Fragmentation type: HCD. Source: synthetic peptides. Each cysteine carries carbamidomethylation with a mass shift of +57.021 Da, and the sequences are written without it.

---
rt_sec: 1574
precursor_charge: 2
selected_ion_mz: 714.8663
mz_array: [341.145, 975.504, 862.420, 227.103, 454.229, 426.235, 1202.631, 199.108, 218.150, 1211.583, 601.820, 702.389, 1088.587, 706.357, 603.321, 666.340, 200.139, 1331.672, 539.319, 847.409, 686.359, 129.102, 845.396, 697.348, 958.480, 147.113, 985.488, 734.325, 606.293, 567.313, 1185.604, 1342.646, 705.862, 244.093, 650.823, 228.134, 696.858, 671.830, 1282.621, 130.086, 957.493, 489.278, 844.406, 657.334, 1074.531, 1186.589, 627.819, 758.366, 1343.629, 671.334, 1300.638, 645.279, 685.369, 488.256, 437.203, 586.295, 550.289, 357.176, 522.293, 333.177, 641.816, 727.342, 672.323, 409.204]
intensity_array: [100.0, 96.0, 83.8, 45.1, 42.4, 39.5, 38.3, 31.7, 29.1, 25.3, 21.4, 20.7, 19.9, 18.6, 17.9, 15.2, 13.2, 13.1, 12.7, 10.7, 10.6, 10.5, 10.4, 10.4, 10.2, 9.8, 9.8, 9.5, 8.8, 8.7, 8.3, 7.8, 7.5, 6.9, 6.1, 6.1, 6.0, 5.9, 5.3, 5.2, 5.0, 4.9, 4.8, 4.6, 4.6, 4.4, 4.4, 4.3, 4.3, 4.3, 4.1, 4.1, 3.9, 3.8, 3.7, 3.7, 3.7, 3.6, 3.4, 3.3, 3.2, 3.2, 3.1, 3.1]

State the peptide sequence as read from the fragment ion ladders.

The precursor sits at m/z 714.8663 with charge 2+, so the neutral mass is 1427.718 Da.

y series, C-terminal end first, starting from the mass of water plus a proton (19.018):
y1 147.113: +128.095 = K
y2 218.150: +71.037 = A
y3 333.177: +115.027 = D
y4 489.278: +156.101 = R
y5 603.321: +114.043 = N
y6 702.389: +99.068 = V
y7 862.420: +160.031 = C(+57.02)
y8 975.504: +113.084 = L/I
y9 1088.587: +113.083 = L/I
y10 1202.631: +114.044 = N
y11 1331.672: +129.041 = E
Intact peptide (MH+) less the final y ion: 97.05 = P

b series (read from the N-terminus; start 1.007, a proton):
b2 227.103: +226.096 = a gap that could be E + P
b3 341.145: +114.042 = N
b4 454.229: +113.084 = L/I
b5 567.313: +113.084 = L/I
b6 727.342: +160.029 = C(+57.02)
b(n) 1211.583: +484.241 = a stretch of undetermined residues
b(n) 1282.621: +71.038 = A
Delta (MH+ - H2O - last b): 128.09 = K

The matched peptide reads PENILCVNRDAK and has a calculated mass of 1427.719 Da. The mass differences alone cannot distinguish L from I.

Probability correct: 99%
Assignments: 129.102 y1-H2O, 130.086 y1-NH3, 147.113 y1, 199.108 a2, 200.139 y2-H2O, 218.150 y2, 227.103 b2, 228.134 internal NI, 244.093 internal EN, 333.177 y3, 341.145 b3, 357.176 internal ENI, 426.235 a4, 437.203 b4-NH3, 454.229 b4, 488.256 y8²⁺, 489.278 y4, 539.319 a5, 550.289 b5-NH3, 567.313 b5, 586.295 y5-NH3, 601.820 y10²⁺, 603.321 y5, 606.293 b10²⁺, 641.816 b11²⁺, 657.334 y11-H2O²⁺, 666.340 y11²⁺, 685.369 y6-NH3, 702.389 y6, 705.862 precursor-H2O²⁺, 706.357 precursor-NH3²⁺, 727.342 b6, 844.406 y7-H2O, 845.396 y7-NH3, 862.420 y7, 957.493 y8-H2O, 958.480 y8-NH3, 975.504 y8, 1088.587 y9, 1185.604 y10-NH3, 1202.631 y10, 1211.583 b10, 1282.621 b11, 1331.672 y11